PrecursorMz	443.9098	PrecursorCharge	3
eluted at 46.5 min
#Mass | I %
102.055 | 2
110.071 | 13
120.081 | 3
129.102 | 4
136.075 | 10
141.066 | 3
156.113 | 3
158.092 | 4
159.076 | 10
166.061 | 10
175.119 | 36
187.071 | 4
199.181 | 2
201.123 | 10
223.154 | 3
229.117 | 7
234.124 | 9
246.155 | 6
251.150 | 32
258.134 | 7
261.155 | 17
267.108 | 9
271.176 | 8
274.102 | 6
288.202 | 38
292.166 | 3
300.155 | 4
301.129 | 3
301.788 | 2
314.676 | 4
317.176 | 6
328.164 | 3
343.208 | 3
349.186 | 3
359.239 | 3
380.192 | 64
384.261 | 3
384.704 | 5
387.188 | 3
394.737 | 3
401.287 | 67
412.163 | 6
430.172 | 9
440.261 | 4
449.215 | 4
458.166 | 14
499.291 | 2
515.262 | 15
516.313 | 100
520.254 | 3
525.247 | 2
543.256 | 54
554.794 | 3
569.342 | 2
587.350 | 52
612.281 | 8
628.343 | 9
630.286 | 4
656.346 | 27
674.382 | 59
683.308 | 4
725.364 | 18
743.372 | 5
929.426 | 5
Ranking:
1. IHEYLSADLLR: 99%
Mods: none; Molecular formula: C60H96N16O18; Calculated mass: 1328.7089 Da; Mass error: -1.0 ppm; Share of listed intensity explained: 82%; Bond coverage: 9 of 10; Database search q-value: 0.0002; From protein: Succinate--CoA ligase [ADP-forming] subunit beta, mitochondrial (SMACR_00014, A0A8S8ZFW9); Protein positions: 39-49; Precursor neutral mass: 1328.708 Da; Specificity: one end was not made by the enzyme; Order not fixed by the main ion series: I1-H2
What each peak is:
immonium E 102.055
immonium H 110.071
immonium Y 136.075
int SA-H2O 141.066
y1-NH3 158.092
int SA 159.076
y1 175.119
int AD 187.071
int LS 201.123
a2 223.154
int DL 229.117
b2 251.150
int HE 267.108
y2-NH3 271.176
int SAD 274.102
y2 288.202
int ADL 300.155
b3 380.192
y3-NH3 384.261
int LSAD 387.188
y3 401.287
int HEY-H2O 412.163
int HEY 430.172
y4-NH3 499.291
a4 515.262
y4 516.313
b4-H2O 525.247
b4 543.256
y5-H2O 569.342
y5 587.350
a5 628.343
b5 656.346
y6 674.382
b6-H2O 725.364
b6 743.372

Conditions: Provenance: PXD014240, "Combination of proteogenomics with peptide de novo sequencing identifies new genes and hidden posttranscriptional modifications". The analysed material came from Sordaria macrospora. Sample conditions: strain: R19027 (wild type); genotype: wild type; genome: PRJNA391581; material: mycelium; time: 7 days; medium: BMM liquid medium; method: trypsin digestion, pH 8. Digestion enzyme: trypsin.